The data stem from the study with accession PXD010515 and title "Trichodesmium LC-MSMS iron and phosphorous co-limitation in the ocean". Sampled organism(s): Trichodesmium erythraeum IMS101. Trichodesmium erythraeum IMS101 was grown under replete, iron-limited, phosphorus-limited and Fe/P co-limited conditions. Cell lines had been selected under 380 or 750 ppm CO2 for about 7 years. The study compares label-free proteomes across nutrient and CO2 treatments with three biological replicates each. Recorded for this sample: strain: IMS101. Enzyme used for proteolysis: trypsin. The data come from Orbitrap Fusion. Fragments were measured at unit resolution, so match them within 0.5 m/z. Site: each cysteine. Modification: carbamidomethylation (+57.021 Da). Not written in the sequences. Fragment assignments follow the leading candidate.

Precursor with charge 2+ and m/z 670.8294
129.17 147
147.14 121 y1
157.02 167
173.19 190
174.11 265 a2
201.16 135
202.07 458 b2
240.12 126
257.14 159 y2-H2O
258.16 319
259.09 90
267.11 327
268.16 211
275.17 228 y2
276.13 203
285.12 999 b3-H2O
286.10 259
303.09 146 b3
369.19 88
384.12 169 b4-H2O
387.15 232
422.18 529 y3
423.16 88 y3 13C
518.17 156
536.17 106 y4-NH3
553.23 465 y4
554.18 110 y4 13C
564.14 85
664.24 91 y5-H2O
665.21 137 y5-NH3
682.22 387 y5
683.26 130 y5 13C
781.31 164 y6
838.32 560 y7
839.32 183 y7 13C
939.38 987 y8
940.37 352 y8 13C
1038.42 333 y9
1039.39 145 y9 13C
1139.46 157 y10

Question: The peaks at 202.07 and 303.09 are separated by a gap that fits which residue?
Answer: The distance between the peaks is 101.02, which fits the residue mass of threonine (T), 101.05.

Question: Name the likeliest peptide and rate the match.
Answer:
  NSTVTGVEMFQK (99%)

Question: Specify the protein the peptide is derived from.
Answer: Elongation factor Tu (tuf, Q118Z2), residues 263 to 274.

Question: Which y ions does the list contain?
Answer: y1, y2, y3, y4, y5, y6, y7, y8, y9 and y10.